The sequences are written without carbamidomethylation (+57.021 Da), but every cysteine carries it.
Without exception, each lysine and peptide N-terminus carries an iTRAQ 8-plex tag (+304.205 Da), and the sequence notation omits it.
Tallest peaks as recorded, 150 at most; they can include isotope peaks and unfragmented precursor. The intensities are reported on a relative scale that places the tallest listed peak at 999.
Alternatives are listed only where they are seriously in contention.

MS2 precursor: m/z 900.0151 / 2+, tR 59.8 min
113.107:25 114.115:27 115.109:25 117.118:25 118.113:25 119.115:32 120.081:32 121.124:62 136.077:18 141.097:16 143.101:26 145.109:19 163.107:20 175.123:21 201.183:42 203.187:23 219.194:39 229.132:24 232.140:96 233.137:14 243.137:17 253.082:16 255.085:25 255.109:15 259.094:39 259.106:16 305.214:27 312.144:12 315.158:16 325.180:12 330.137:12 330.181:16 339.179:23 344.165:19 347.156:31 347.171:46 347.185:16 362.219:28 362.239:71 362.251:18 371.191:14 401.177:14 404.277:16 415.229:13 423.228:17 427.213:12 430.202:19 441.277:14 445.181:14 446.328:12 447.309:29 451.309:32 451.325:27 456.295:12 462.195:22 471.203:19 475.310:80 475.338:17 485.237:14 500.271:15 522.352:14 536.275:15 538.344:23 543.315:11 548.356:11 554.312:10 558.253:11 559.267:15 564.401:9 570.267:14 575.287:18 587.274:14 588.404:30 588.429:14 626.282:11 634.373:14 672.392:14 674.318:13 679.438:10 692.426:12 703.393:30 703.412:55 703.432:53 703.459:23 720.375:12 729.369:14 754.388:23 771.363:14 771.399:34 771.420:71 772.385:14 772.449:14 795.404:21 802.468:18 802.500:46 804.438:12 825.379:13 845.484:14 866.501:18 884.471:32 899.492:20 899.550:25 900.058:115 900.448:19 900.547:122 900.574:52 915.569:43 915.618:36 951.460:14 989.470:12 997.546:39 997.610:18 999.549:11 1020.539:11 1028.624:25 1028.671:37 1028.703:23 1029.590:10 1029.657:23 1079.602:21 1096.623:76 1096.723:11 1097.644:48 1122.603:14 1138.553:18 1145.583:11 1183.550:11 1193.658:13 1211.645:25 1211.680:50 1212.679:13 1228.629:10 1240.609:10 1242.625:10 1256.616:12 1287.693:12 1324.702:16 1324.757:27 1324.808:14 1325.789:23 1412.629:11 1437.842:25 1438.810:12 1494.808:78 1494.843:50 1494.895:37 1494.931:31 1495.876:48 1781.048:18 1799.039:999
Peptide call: GILDVLLPVLDDGR
Certainty: 99%
PTMs: only the fixed ones
Chemical formula: C74[13C]7H139N20[15N]O24
Mass error: -19.5 ppm
Bond coverage: 12 of 13
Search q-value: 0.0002
Residues whose order the peaks leave open: P8-V9
Fragment assignments: [(113.107, "tag reporter"), (114.115, "tag reporter"), (115.109, "tag reporter"), (117.118, "tag reporter"), (118.113, "tag reporter"), (119.115, "tag reporter"), (175.123, "y1"), (232.140, "y2"), (305.214, "whole tag"), (330.137, "y3-NH3"), (347.171, "y3"), (362.239, "b1"), (441.277, "ILDV internal"), (445.181, "y4-NH3"), (447.309, "a2"), (462.195, "y4"), (475.310, "b2"), (558.253, "y5-NH3"), (575.287, "y5"), (588.404, "b3"), (703.432, "b4"), (754.388, "y7-NH3"), (771.399, "y7"), (802.500, "b5"), (866.501, "y8-H2O"), (884.471, "y8"), (915.569, "b6"), (997.546, "y9"), (1028.671, "b7"), (1079.602, "y10-NH3"), (1096.623, "y10"), (1097.644, "y10 M+1"), (1193.658, "y11-H2O"), (1211.680, "y11"), (1212.679, "y11 M+1"), (1324.757, "y12"), (1437.842, "y13")]

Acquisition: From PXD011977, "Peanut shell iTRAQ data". The origin of the sample is Arachis hypogaea. Digested with trypsin. These spectra were measured on TripleTOF 5600.